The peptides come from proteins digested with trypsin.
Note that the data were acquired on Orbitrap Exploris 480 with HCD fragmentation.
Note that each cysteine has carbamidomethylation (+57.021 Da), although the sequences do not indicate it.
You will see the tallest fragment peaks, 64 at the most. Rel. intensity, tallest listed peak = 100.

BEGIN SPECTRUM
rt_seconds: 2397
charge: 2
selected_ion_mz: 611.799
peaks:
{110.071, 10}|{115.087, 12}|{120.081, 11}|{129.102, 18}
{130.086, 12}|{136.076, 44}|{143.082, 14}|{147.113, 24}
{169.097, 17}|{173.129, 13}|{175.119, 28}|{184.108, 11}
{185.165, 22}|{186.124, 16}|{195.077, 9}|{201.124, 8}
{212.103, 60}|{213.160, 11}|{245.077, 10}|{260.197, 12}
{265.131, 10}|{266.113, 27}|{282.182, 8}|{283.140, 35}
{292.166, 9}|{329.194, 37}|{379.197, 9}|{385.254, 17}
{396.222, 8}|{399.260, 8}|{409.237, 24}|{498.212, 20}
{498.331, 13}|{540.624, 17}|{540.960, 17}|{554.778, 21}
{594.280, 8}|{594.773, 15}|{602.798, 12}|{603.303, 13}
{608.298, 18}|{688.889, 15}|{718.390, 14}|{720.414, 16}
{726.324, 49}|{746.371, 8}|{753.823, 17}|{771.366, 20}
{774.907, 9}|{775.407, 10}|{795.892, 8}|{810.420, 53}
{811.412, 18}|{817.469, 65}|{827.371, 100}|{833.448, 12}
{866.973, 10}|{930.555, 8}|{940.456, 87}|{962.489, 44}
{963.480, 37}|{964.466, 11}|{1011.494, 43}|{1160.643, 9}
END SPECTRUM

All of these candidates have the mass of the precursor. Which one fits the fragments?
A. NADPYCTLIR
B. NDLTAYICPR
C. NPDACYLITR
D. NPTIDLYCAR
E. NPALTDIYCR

Final answer: E, NPALTDIYCR. b and y ions that find a matching peak: 2 for A, 2 for B, 4 for C, 4 for D and 10 for E.

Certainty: 99%
Ions assigned:
* 136.076 = imm. Y
* 169.097 = PA internal
* 175.119 = y1
* 184.108 = a2
* 195.077 = b2-17
* 212.103 = b2
* 265.131 = b3-18
* 266.113 = b3-17
* 282.182 = PAL internal
* 283.140 = b3
* 379.197 = b4-17
* 396.222 = b4
* 498.212 = y3
* 554.778 = y9^2
* 602.798 = p-18^2
* 603.303 = p-18^2+i
* 726.324 = y5
* 827.371 = y6
* 940.456 = y7
* 1011.494 = y8
Probable second peptide in the scan: AASDIAM[+15.9949]TELPPTHPIR, 3+, precursor 612.65. Ions: b2 143.082, y3 385.254, y6 720.414, y7 817.469, y8 930.555, y10 1160.643